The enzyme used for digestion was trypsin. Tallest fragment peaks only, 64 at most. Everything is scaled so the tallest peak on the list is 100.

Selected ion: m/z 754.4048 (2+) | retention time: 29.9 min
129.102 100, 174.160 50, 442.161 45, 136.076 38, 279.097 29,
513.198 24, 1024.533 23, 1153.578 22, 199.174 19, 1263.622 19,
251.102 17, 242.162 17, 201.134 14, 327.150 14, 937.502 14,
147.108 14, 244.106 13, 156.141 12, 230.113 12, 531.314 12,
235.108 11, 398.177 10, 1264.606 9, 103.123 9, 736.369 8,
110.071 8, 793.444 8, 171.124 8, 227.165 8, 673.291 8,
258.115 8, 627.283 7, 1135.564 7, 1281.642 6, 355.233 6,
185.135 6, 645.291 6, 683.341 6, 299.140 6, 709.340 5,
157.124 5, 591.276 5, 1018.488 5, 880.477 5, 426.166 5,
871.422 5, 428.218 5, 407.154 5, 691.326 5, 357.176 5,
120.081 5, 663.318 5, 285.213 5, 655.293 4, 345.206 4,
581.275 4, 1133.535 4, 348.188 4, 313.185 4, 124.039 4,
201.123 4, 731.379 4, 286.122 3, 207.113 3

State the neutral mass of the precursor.
1506.795 Da, obtained as 2 × (m/z − 1.00728).

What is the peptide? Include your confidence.
LLQESGSYVGEVVK (99%)

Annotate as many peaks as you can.
129.102 (y1-H2O), 136.076 (immonium Y), 355.233 (b3), 531.314 (y5), 793.444 (y7), 880.477 (y8), 937.502 (y9), 1024.533 (y10), 1135.564 (y11-H2O), 1153.578 (y11), 1263.622 (y12-H2O), 1264.606 (y12-NH3), 1281.642 (y12)